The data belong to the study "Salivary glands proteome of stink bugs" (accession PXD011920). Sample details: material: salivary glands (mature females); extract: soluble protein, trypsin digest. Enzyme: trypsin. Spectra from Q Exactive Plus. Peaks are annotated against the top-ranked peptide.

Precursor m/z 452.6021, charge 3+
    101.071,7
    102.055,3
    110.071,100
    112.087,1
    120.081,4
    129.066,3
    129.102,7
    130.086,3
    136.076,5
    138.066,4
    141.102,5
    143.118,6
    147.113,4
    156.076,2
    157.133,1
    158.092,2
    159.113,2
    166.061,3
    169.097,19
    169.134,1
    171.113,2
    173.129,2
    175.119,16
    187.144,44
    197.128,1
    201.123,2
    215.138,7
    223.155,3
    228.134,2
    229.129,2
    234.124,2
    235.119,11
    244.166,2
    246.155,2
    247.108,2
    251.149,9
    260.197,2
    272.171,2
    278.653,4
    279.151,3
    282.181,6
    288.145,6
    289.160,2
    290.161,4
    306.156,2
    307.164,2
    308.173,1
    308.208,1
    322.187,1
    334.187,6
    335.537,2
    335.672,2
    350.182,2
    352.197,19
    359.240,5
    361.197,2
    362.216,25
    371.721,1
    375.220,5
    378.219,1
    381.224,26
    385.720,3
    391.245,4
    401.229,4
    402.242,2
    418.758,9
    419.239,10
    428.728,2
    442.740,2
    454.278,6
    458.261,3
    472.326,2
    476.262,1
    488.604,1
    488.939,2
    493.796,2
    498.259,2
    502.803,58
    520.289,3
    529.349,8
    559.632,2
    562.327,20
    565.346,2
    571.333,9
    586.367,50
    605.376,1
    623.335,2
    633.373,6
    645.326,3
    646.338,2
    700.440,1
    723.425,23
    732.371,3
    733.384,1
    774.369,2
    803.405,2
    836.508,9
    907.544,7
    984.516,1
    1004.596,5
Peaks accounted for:
175.119  y1
246.155  y2
359.240  y3
472.326  y4
529.349  y5
586.367  y6
723.425  y7
362.216  y7++
836.508  y8
418.758  y8++
907.544  y9
454.278  y9++
1004.596  y10
502.803  y10++
335.537  y10+++
571.333  y11++
381.224  y11+++
215.138  b2
352.197  b3
520.289  b5
633.373  b6
385.720  b7++
442.740  b9++
158.092  y1-NH3
229.129  y2-NH3
197.128  b2-H2O
334.187  b3-H2O
187.144  a2
605.376  a6
141.102  int. PA-CO
143.118  int. GI-CO
169.097  int. PA
171.113  int. GI
223.155  int. LH-CO
228.134  int. GGI
235.119  int. HP
251.149  int. LH
282.181  int. PAI
306.156  int. HPA
308.173  int. IHG
322.187  int. AIH
419.239  int. LHPA
476.262  int. PAIHG
110.071  imm(H)
112.087  imm(R-NH3)
Best hit: TLHPAIHGGILAR
Confidence: almost certain
Modified residues: none
Calculated mass: 1354.7834 Da
Explained intensity: 77%
Backbone bonds with an ion: 11 of 12
Measured neutral mass: 1354.784 Da
Residues the ladder does not order: T1-L2